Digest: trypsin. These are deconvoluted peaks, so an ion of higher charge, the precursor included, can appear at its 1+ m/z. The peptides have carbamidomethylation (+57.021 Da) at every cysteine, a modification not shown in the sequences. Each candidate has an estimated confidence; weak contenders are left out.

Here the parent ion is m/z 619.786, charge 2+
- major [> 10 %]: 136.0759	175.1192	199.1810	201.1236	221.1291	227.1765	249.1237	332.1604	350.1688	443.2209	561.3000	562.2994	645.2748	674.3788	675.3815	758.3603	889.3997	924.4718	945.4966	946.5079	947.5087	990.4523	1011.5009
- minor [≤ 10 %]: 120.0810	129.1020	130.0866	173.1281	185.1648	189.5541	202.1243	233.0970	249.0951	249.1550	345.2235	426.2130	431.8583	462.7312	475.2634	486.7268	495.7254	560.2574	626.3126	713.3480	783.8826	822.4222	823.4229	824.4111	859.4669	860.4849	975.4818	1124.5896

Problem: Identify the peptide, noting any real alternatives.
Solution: TFTMLSDHMR (0.99)

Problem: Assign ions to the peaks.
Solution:
990.4523 → y8
221.1291 → a2
758.3603 → y6
645.2748 → y5
889.3997 → y7
443.2209 → y3
249.1237 → b2
175.1192 → y1
350.1688 → b3
201.1236 → internal-LS
332.1604 → b3-18
120.0810 → immonium F
173.1281 → internal-LS-28
495.7254 → y8^2+
233.0970 → internal-TM
560.2574 → y9-18^2+
486.7268 → y8-18^2+

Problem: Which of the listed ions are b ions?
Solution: b2 and b3.

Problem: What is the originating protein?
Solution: RING-type E3 ubiquitin transferase (LOC113492038, A0A7E5VA05, Trichoplusia ni), residues 115 to 124.

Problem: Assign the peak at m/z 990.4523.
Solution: That's y8 at m/z 990.4523, in other words the last 8 residues (TMLSDHMR), charge 1+.